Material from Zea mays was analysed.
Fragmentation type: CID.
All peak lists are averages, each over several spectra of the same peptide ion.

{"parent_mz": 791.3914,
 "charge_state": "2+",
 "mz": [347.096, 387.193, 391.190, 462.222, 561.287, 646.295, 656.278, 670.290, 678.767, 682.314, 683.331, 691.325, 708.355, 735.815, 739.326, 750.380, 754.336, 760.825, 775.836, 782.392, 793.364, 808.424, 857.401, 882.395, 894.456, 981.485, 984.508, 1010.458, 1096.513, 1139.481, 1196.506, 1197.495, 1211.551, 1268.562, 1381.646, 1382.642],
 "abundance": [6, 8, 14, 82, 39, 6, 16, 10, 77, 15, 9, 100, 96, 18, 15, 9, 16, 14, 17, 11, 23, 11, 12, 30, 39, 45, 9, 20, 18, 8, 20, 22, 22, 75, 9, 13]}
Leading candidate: SIIGDDSSVFVATDR
Reliability: 0.99
Elemental formula: C67H108N18O26
Calculated mass: 1580.7682 Da
Matched intensity: 61%
Backbone bonds with an ion: 10 of 14
Residues the ladder does not order: S1-I2, S8-V9, T13-R15
Marked peaks:
ion	m/z
y13++	691.325
y6	708.355
y4	462.222
y12	1268.562
y9	981.485
y5	561.287
y8	894.456
y11	1211.551
y10	1096.513
y13-H2O++	682.314
y3	391.190
y13 13C	1382.642
b7-H2O	670.290
y13	1381.646